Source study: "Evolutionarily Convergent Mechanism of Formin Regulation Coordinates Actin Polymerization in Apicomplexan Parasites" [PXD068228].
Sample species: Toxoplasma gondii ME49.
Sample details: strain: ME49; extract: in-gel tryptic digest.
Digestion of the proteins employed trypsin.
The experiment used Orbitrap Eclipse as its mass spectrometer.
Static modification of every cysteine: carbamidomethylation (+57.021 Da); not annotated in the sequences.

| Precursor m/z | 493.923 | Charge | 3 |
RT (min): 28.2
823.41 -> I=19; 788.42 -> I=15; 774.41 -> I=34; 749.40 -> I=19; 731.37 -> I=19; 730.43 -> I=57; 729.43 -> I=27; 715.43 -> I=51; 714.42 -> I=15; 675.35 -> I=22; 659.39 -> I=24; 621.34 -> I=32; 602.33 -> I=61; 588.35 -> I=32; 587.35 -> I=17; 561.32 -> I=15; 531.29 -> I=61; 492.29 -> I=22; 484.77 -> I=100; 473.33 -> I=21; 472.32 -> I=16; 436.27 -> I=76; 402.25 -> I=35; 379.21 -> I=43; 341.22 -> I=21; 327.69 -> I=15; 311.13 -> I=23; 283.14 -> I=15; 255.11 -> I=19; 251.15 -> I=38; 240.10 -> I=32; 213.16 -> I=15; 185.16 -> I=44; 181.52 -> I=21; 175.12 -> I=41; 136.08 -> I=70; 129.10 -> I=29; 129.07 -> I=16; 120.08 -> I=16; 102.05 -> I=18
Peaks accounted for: 102.05 = E immonium, 175.12 = y1, 251.15 = b2, 379.21 = b3, 402.25 = y3, 492.29 = b4, 531.29 = y4, 602.33 = y5, 621.34 = b5, 731.37 = y6, 749.40 = b6
Putative peptide: LHQLEQEAEQVR (prob. 99%)
Modifications: none
Molecular formula: C62H102N20O22
Cleavages seen: 9 of 11
Taxon: Toxoplasma gondii
Precursor neutral mass: 1478.747 Da
Order taken from the database: L1-H2, Q10-V11